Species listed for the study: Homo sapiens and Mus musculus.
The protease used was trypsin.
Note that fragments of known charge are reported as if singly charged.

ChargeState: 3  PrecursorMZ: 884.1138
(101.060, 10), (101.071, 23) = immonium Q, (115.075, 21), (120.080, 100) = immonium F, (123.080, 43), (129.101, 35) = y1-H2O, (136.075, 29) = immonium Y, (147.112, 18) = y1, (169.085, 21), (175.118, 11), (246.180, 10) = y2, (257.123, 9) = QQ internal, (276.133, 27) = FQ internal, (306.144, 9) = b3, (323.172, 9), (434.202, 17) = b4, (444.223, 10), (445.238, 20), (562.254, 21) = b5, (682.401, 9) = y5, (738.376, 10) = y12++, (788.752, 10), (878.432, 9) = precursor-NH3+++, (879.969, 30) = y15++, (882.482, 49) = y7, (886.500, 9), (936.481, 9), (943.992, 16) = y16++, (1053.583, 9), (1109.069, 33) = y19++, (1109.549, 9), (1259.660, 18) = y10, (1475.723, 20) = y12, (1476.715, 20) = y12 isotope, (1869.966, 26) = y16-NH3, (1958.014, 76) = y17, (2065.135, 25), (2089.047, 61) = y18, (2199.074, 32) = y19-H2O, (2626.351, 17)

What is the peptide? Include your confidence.
TGFQQMAQGLLSETYLEAHWIVK (very high)

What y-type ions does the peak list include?
y1, y2, y5, y7, y10, y12, y15, y16, y17, y18 and y19.

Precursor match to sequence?
Since the calculated m/z is 884.1160, the error works out to -2.5 ppm.

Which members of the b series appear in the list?
b3, b4 and b5.

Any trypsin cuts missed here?
Missed sites: 0.